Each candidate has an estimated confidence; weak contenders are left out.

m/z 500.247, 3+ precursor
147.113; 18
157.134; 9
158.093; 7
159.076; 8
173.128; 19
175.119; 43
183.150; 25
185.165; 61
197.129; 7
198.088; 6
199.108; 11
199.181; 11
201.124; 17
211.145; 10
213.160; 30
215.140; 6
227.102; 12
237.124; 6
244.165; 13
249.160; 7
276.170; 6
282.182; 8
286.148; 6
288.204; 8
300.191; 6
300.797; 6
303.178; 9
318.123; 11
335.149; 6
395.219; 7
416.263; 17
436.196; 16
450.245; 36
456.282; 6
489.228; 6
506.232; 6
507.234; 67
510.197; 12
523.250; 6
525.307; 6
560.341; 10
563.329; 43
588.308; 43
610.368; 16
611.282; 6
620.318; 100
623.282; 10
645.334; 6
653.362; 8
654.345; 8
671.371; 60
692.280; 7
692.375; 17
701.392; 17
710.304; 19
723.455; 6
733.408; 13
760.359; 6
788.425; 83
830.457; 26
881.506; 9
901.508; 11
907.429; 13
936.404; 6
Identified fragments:
y1 +R: 175.119
y2 +Q: 303.178
y3 +F: 450.245
y4 +L: 563.329
y5 +E: 692.375
y6(2+) +P: 395.219
b5: 510.197
b6 +L: 623.282
b7 +S: 710.304
b9 +PE: 936.404
y1-17: 158.093
y2-17: 286.148
a2: 159.076
Peptide call: AN(deam)GHELSPELFQR [strong, 95%]
Intensity explained: 20% | From protein: Amine oxidase (Ppox, D3ZVN7) | Location: 390-402 | Protein's organism: Rattus norvegicus | Measured neutral mass: 1497.719 Da

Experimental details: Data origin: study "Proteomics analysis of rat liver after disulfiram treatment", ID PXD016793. Taxonomy: Rattus norvegicus. Experimental condition: strain: Sprague-Dawley; material: liver; treatment: disulfiram; dose: 100 mg/kg body weight; medium: standard diet; time: 12 weeks. The protease used was trypsin. Acquisition: HCD on Q Exactive.